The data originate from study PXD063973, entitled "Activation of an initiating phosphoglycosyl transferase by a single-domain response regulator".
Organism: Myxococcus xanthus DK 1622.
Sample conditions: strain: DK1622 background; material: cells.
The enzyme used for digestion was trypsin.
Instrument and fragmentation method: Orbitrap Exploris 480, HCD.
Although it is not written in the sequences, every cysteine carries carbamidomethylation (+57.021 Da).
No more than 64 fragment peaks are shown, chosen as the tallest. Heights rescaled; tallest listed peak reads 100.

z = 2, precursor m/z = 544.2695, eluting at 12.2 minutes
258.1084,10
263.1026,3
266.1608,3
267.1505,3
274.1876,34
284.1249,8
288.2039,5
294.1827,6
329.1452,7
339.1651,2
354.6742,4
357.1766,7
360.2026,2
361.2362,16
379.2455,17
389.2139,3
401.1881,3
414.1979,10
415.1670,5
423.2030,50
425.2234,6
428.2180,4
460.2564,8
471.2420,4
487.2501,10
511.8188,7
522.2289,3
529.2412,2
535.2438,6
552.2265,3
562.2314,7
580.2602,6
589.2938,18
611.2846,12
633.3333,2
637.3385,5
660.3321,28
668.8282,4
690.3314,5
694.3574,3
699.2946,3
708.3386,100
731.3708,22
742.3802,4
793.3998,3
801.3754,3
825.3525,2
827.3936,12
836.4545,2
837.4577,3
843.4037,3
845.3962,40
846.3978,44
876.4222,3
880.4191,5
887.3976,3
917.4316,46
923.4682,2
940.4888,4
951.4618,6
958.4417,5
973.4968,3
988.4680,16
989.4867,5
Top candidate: VAADAAEADVR
Confidence: probable, 90%
Calculated mass: 1086.5306 Da
Precursor error: -5.6 ppm
Backbone bonds with an ion: 9 of 10
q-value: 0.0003
Source protein: Leucine--tRNA ligase (leuS, Q1D366)
Position in protein: 787-797
Protein's organism: Myxococcus xanthus
Measured neutral mass: 1086.524 Da
Annotation:
917.4316  y9
846.3978  y8
274.1876  y2
660.3321  y6
731.3708  y7
589.2938  y5
988.4680  y10
258.1084  internal-AAD
460.2564  y4
357.1766  b4
329.1452  internal-AADA
428.2180  b5
389.2139  y3
339.1651  b4-H2O
Likely co-fragmented peptide: IKHPGEMFK (2+), giving y2 294.1827, b3 379.2455, y3 425.2234, y5 611.2846, y6 708.3386, b7 793.3998, y7 845.3962, y8 973.4968